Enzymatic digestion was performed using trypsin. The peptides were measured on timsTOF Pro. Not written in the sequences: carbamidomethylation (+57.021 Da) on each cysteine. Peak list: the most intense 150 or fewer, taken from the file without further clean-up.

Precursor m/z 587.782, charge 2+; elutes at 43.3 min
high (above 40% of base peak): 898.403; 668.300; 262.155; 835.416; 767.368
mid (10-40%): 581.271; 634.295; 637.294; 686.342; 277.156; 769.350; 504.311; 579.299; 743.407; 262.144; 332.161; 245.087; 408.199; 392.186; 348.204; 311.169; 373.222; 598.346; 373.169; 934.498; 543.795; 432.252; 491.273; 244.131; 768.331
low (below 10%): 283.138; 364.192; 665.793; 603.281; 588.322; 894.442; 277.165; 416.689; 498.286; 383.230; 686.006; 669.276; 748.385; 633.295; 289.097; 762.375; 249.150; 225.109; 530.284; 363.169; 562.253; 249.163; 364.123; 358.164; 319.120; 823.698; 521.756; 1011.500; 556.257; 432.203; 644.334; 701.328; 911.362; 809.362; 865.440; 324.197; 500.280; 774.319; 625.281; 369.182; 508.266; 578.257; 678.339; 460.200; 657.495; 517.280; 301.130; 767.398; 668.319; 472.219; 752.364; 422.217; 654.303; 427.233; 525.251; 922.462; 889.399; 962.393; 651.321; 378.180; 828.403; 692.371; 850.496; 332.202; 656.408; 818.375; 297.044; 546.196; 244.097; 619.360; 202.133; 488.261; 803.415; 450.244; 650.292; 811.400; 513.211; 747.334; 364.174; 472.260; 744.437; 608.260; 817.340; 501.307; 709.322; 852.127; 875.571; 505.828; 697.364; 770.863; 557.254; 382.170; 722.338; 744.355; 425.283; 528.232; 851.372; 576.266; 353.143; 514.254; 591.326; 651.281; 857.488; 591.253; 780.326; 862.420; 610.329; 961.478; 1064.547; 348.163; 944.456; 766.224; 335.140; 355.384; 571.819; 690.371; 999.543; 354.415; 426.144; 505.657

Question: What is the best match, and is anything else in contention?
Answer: YLMVSGFDSR (secure, 99%)

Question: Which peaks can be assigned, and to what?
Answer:
ion	m/z
y8	898.40
y6	668.30
y2	262.16
y7	767.37
y5	581.27
b2	277.16
b3	408.20
VSG internal	244.13
b6-H2O	633.30
a2	249.16
y9	1011.50
b6	651.32
y6-H2O	650.29
y6-NH3	651.28

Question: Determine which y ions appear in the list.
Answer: y2, y5, y6, y7, y8 and y9.

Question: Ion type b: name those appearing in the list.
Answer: b2, b3 and b6.

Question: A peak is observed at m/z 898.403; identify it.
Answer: Peak m/z 898.403 -> y8: the last 8 residues (MVSGFDSR), charge 1+.

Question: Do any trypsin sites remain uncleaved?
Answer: None.